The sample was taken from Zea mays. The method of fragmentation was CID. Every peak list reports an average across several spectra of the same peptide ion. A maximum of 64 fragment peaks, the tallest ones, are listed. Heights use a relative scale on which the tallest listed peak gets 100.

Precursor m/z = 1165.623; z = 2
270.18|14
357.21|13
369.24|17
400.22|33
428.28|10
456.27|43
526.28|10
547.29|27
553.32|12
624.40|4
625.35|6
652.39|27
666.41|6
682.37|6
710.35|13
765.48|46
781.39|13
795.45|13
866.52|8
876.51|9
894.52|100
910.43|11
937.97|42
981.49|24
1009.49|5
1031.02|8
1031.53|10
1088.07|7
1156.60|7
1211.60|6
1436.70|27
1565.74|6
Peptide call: GVLVSPVLEPGATTVEAYFPAGR
Estimated probability: 99%
Mods: none
Elemental formula: C107H168N26O32
Residues the ladder does not order: G1-L3, P10-A12, P20-R23
Peak identities: 400.22 [y4] | 547.29 [y5] | 710.35 [y6] | 781.39 [y7] | 910.43 [y8] | 1009.49 [y9] | 1211.60 [y11] | 1436.70 [y14] | 1565.74 [y15] | 937.97 [y18^2] | 981.49 [y19^2] | 1031.02 [y20^2] | 270.18 [b3] | 369.24 [b4] | 456.27 [b5] | 553.32 [b6] | 652.39 [b7] | 765.48 [b8] | 894.52 [b9] | 876.51 [b9-H2O] | 428.28 [a5] | 624.40 [a7] | 866.52 [a9] | 1156.60 [prec-H2O^2] | 1031.53 [y20^2 isotope]